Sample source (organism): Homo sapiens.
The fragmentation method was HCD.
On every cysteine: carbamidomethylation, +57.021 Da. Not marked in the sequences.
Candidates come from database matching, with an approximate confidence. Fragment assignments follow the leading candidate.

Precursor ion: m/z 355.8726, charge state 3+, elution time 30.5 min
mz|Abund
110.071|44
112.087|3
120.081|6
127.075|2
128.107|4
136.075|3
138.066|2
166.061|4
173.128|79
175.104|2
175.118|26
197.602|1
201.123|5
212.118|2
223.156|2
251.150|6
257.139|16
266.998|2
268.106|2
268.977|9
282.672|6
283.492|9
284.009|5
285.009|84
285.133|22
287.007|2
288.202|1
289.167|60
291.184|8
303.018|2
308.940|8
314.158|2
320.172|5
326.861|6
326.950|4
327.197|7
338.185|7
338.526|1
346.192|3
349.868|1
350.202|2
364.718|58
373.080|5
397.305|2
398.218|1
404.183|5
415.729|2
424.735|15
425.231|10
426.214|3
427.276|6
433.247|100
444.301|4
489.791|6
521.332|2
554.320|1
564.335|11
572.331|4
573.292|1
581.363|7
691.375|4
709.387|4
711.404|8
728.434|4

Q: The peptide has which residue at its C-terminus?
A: Arginine, i.e. R.

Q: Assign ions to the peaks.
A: y_1 = 175.118 | y_3 = 444.301 | y_4 = 581.363 | y_4^2 = 291.184 | y_5 = 728.434 | y_5^2 = 364.718 | y_6^2 = 433.247 | y_6^3 = 289.167 | y_7^2 = 489.791 | y_7^3 = 326.861 | b_2 = 201.123 | b_3 = 338.185 | y_3-17 = 427.276 | y_4-17 = 564.335 | y_4-17^2 = 282.672 | y_5-17 = 711.404 | y_6-17^2 = 424.735 | b_3-18 = 320.172 | a_2 = 173.128 | precursor-18^3 = 349.868 | precursor-17^3 = 350.202 | int(LH-28) = 223.156 | int(LH) = 251.150 | int(HF-28) = 257.139 | int(HF) = 285.133 | int(LHF) = 398.218 | int(FHLR) = 554.320 | imm H = 110.071 | imm R-17 = 112.087 | imm F = 120.081 | y_7^3 13C = 327.197

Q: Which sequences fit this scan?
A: SLHFHLRR (prob. 0.99)